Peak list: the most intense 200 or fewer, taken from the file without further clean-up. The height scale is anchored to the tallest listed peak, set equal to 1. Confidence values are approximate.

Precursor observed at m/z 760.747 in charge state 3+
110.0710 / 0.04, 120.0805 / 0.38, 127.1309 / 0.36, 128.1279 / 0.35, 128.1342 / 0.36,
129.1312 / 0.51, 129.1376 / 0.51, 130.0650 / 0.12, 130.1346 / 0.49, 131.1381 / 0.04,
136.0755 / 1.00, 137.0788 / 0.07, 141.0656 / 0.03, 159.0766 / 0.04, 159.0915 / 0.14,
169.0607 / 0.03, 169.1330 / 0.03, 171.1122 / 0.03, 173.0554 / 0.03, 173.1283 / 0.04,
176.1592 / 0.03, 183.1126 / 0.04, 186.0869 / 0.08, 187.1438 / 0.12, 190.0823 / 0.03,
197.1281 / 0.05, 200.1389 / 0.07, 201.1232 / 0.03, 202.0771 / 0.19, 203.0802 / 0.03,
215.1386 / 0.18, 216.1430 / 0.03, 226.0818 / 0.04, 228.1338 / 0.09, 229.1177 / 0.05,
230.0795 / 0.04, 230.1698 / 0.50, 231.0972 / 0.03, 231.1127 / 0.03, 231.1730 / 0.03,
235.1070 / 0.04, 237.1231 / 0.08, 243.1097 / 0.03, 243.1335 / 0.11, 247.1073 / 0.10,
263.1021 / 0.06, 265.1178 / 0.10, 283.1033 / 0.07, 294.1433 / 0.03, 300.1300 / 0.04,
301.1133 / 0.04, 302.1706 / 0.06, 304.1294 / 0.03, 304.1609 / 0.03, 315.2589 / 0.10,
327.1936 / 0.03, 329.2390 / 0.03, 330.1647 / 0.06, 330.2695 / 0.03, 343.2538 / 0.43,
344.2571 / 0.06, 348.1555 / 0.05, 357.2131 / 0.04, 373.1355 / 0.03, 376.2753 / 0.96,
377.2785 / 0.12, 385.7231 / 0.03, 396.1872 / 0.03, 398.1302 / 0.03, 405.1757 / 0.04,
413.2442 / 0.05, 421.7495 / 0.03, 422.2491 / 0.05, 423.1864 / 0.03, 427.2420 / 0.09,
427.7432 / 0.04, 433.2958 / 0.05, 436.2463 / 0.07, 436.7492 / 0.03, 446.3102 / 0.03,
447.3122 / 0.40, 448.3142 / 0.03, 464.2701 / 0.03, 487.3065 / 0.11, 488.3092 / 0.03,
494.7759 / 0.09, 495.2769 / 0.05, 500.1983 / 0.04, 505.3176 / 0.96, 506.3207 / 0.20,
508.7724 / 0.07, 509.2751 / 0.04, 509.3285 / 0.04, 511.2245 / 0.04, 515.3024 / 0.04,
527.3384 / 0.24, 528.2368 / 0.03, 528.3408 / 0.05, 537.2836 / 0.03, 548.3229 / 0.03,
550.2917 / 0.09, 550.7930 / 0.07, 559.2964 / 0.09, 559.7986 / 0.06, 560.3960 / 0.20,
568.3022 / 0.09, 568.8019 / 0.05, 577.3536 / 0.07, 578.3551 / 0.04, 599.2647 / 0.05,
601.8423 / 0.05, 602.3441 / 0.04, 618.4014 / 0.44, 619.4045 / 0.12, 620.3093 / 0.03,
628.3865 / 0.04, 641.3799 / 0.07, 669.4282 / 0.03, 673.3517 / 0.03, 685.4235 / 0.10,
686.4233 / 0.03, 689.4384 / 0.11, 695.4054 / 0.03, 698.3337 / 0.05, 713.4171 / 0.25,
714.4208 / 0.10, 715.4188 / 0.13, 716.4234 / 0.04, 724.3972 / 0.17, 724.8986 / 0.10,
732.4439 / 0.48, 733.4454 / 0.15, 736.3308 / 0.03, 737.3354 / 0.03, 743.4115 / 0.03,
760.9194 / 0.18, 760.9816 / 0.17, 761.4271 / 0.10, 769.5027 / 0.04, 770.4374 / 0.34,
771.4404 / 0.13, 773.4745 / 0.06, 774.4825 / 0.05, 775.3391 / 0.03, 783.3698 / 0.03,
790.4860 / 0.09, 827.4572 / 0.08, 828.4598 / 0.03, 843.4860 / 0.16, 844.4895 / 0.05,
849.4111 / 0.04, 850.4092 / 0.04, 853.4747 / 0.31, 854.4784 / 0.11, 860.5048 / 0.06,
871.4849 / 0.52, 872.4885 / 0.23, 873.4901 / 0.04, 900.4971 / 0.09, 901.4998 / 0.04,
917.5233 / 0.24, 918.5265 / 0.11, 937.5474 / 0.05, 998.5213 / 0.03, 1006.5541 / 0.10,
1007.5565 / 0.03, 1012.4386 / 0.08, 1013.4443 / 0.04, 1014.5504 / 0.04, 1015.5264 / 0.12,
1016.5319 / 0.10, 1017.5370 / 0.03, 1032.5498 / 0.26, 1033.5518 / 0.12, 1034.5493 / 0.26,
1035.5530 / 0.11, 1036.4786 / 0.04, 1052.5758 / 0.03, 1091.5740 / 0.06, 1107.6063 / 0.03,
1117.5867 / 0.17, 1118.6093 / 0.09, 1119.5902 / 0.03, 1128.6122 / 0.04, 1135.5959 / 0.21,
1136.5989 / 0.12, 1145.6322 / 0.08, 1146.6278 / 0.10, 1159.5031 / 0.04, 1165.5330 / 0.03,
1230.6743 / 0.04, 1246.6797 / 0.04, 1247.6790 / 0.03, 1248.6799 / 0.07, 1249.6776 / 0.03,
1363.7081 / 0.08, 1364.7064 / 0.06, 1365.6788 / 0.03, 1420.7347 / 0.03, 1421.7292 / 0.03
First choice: [+229.1629]-LP[+15.9949]AWGTYTLDGQNLEK[+229.1629]
Posterior probability: 0.70
Alternatives: something unlisted (0.30)
Measured neutral mass: 2279.219 Da
Marked peaks: 376.2753 [y1]; 505.3176 [y2]; 618.4014 [y3]; 732.4439 [y4]; 860.5048 [y5]; 917.5233 [y6]; 1032.5498 [y7]; 1145.6322 [y8]; 1246.6797 [y9]; 343.2538 [b1]; 527.3384 [b3]; 713.4171 [b4]; 770.4374 [b5]; 871.4849 [b6]; 1034.5493 [b7]; 1135.5959 [b8]; 1248.6799 [b9]; 1363.7081 [b10]; 1420.7347 [b11]; 487.3065 [y2-H2O]; 715.4188 [y4-NH3]; 421.7495 [y5-H2O++]; 900.4971 [y6-NH3]; 1015.5264 [y7-NH3]; 1128.6122 [y8-NH3]; 509.3285 [b3-H2O]; 695.4054 [b4-H2O]; 853.4747 [b6-H2O]; 1117.5867 [b8-H2O]; 1230.6743 [b9-H2O]; 315.2589 [a1]; 685.4235 [a4]; 843.4860 [a6]; 1006.5541 [a7]; 1107.6063 [a8]; 141.0656 [internal GT-H2O]; 159.0766 [internal GT]; 173.0554 [internal DG]; 186.0869 [internal GQ]; 187.1438 [internal TL-CO]; 197.1281 [internal TL-H2O]; 200.1389 [internal NL-CO]; 201.1232 [internal LD-CO]; 215.1386 [internal TL]; 228.1338 [internal NL]; 229.1177 [internal LD]; 237.1231 [internal TY-CO]; 243.1097 [internal QN]; 243.1335 [internal LE]; 247.1073 [internal TY-H2O]; 265.1178 [internal TY]; 300.1300 [internal GQN]; 301.1133 [internal DGQ]; 330.1647 [internal TLD]; 423.1864 [internal GTYT]; 136.0755 [imm(Y)]; 159.0915 [imm(W)]; 230.1698 [whole tag]; 127.1309 [reporter]; 128.1279 [reporter]; 128.1342 [reporter]; 129.1312 [reporter]; 129.1376 [reporter]; 130.1346 [reporter]; 131.1381 [reporter]; 137.0788 [imm(Y) iso1]; 216.1430 [internal TL iso1]; 231.1730 [whole tag iso1]; 344.2571 [b1 iso1]; 377.2785 [y1 iso1]; 488.3092 [y2-H2O iso1]; 506.3207 [y2 iso1]; 528.3408 [b3 iso1]; 619.4045 [y3 iso1]; 686.4233 [a4 iso1]; 714.4208 [b4 iso1]; 716.4234 [y4-NH3 iso1]; 733.4454 [y4 iso1]; 771.4404 [b5 iso1]; 844.4895 [a6 iso1]; 854.4784 [b6-H2O iso1]; 872.4885 [b6 iso1]; 873.4901 [b6 iso2]; 901.4998 [y6-NH3 iso1]; 918.5265 [y6 iso1]; 1007.5565 [a7 iso1]; 1016.5319 [y7-NH3 iso1]; 1017.5370 [y7-NH3 iso2]; 1033.5518 [y7 iso1]; 1035.5530 [b7 iso1]; 1136.5989 [b8 iso1]; 1146.6278 [y8 iso1]; 1247.6790 [y9 iso1]; 1249.6776 [b9 iso1]; 1364.7064 [b10 iso1]; 1421.7292 [b11 iso1]

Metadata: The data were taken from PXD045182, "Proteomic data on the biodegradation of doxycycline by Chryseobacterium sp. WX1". The sample analysed here came from Chryseobacterium sp. P567. Sample details: strain: WX1; material: cells; time: 24 h; medium: doxycycline degradation medium. Protein cleavage by trypsin. Mass spectrometer Orbitrap Exploris 480, fragmentation HCD.